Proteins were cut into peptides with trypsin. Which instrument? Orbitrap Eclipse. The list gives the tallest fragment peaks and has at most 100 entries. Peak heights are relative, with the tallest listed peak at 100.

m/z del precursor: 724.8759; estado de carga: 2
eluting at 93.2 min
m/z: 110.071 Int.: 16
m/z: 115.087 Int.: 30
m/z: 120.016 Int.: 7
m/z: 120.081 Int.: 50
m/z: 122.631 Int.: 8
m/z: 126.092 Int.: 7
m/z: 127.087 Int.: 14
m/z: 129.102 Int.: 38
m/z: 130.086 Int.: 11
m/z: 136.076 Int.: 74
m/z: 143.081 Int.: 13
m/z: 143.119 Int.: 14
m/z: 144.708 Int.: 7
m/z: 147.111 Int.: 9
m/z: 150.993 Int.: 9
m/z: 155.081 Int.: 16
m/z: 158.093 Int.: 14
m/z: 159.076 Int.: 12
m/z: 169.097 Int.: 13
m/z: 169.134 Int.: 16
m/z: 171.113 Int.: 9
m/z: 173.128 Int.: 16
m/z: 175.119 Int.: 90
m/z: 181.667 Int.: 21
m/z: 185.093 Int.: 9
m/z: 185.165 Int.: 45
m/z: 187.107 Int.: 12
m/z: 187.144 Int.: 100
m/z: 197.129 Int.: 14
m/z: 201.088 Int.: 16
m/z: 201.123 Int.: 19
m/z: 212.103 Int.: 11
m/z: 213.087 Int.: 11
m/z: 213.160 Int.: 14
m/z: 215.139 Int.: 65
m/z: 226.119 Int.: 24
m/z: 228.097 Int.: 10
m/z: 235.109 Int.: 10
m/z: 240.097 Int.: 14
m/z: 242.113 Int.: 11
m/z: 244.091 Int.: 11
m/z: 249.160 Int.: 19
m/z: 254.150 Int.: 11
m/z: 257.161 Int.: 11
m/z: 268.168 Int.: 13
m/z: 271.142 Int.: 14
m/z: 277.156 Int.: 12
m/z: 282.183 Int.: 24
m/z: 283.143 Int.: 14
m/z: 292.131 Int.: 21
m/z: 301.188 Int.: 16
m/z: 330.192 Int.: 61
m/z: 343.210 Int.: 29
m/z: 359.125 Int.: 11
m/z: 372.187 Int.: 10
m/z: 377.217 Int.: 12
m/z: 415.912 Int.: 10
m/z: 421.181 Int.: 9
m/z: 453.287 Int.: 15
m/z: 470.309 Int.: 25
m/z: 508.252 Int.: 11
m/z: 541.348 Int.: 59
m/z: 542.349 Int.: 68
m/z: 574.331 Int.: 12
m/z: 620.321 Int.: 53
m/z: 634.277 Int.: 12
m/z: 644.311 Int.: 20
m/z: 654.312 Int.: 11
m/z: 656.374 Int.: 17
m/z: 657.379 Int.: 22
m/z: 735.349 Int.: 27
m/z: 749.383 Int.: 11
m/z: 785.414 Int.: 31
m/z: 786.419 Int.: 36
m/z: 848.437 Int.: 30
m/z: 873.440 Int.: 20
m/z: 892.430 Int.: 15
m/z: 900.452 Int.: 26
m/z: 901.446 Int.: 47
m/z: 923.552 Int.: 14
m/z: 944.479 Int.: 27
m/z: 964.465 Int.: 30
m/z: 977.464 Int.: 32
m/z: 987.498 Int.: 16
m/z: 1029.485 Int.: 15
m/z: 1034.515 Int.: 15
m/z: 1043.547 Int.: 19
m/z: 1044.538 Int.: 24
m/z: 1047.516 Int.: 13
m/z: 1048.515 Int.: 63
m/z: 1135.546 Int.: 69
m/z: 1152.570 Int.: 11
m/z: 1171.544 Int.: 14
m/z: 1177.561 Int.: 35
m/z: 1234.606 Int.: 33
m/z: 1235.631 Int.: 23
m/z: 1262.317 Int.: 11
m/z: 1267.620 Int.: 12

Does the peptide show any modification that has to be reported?
No modification to report.

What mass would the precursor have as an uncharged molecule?
Multiplying (m/z − 1.00728) by 2 gives a neutral mass of 1447.737 Da.

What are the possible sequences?
TLVSAELDGSLGMR [99%]

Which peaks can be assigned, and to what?
175.119,y1 +R
620.321,y6
735.349,y7 +D
848.437,y8 +L
977.464,y9 +E
1048.515,y10 +A
1135.546,y11 +S
1234.606,y12 +V
215.139,b2 +TL
158.093,y1-NH3
197.129,b2-H2O
187.144,a2

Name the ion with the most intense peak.
Assignment for m/z 187.144: a2, i.e. the first 2 residues (TL), charge 1+, minus CO.